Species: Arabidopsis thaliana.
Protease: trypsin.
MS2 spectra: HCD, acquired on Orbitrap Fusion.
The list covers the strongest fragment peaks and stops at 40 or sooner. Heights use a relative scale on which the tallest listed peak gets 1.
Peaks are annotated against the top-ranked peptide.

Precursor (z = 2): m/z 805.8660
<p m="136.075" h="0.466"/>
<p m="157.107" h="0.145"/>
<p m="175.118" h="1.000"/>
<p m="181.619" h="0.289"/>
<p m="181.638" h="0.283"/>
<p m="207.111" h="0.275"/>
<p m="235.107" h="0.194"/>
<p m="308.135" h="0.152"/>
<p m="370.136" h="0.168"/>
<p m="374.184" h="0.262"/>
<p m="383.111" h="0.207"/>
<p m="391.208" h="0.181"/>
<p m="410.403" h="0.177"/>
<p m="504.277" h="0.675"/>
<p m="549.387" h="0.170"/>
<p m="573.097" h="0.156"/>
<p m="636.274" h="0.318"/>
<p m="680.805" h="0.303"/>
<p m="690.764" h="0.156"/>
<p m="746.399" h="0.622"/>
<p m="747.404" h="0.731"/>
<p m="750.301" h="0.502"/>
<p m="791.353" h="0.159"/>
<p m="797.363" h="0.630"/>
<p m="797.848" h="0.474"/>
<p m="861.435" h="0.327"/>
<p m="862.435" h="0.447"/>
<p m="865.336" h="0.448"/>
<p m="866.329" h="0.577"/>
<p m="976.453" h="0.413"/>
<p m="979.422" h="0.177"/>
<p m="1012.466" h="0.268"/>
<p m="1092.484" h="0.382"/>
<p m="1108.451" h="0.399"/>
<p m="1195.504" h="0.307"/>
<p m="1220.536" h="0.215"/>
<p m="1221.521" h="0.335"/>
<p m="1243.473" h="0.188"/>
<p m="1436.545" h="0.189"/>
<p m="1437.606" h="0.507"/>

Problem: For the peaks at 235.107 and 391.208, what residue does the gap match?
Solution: Delta = 156.101; match: arginine (R) (residue mass 156.101).

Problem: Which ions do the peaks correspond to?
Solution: imm(Y) = 136.075, y(1)-H2O = 157.107, y(1) = 175.118, a(2) = 207.111, b(2) = 235.107, b(3)-NH3 = 374.184, b(3) = 391.208, y(4) = 504.277, y(6) = 746.399, b(6) = 750.301, precursor-NH3++ = 797.363, y(7) = 861.435, b(7) = 865.336, y(8) = 976.453, y(10) = 1220.536

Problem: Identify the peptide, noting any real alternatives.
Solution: {"YAREDDDLESLER": "99%"}